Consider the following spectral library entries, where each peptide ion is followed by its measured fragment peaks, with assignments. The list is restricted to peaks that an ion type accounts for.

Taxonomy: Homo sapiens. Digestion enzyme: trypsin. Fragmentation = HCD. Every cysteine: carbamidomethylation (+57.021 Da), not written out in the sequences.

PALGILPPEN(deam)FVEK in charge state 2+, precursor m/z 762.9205
120.081  17 imm(F) | 141.103  21 a2 | 147.113  5 y1 | 169.097  37 b2 | 211.144  5 internal LP | 276.155  4 y2 | 282.181  18 b3 | 284.197  12 internal LGI | 324.154  4 internal PPE | 339.202  43 b4
397.280  3 internal LGIL | 424.295  19 a5 | 439.180  19 internal PPEN(deam) | 452.288  36 b5 | 522.293  11 y4 | 537.377  16 a6 | 565.373  20 b6 | 942.449  4 y8-H2O | 960.467  100 y8 | 1073.554  26 y9
1243.654  6 y11
P(correct): 99%